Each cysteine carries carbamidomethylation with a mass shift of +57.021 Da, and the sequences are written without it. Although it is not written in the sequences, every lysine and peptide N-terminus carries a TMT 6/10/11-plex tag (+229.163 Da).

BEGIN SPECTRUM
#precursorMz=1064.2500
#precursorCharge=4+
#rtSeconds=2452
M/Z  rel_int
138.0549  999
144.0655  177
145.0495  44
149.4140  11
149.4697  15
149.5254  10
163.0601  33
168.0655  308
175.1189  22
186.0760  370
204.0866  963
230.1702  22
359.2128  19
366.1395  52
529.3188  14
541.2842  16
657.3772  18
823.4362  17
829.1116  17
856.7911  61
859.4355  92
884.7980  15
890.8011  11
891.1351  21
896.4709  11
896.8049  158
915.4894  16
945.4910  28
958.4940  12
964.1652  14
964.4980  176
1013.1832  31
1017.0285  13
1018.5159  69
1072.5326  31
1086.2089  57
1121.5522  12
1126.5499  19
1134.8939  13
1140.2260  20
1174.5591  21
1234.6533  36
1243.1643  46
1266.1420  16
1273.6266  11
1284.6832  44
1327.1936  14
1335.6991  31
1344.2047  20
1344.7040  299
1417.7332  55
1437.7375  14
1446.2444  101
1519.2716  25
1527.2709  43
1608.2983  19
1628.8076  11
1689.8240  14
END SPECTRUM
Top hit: EGLQSDWEVSKIN(+1768.64)GTHAR - 0.90
Modifications: an N-glycan of composition HexNAc4Hex5Fuc1 on N13; Formula: C170[13C]8H287N33[15N]2O83; Monoisotopic mass: 4252.9522 Da; Error: +4.4 ppm; Protein match: Cadherin-17 (Cdh17, Q9R100); Protein positions: 709-726; Taxon: Mus musculus; Precursor neutral mass: 4252.971 Da; Order not shown by the fragments: G2-L3, S5-D6, W7-E8, S10-N13, G14-A17
Explained peaks:
  138.0549 HexNAc fragment oxonium
  204.0866 HexNAc oxonium
  186.0760 HexNAc-H2O oxonium
  168.0655 HexNAc-2H2O oxonium
  1344.7040 Y1^2
  144.0655 HexNAc fragment oxonium
  896.8049 Y1^3
  1446.2444 Y2^2
  859.4355 b6
  1018.5159 Y3^3
  1417.7332 Y1+Fuc^2
  366.1395 HexHexNAc oxonium
  1243.1643 Y0^2
  1527.2709 Y3^2
  1072.5326 Y4^3
  1013.1832 Y2+Fuc^3
  945.4910 Y1+Fuc^3
  1519.2716 Y2+Fuc^2
  230.1702 tag ion
  175.1189 y1
  1174.5591 b8
  1126.5499 Y5^3
  359.2128 b1
  1608.2983 Y4^2
  657.3772 b4
  829.1116 Y0^3
  541.2842 y5
  529.3188 b3
  1273.6266 b9

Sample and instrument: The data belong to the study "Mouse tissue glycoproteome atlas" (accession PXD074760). Sample from Mus musculus. Recorded for this sample: strain: C57BL/6N; material: small intestine; extract: glycopeptide enriched (ZIC-HILIC); sex: 5 male and 5 female mice plus pooled reference in one TMT set. Peptides were produced with trypsin as the protease. How were the spectra acquired? On Orbitrap Exploris 240, using HCD.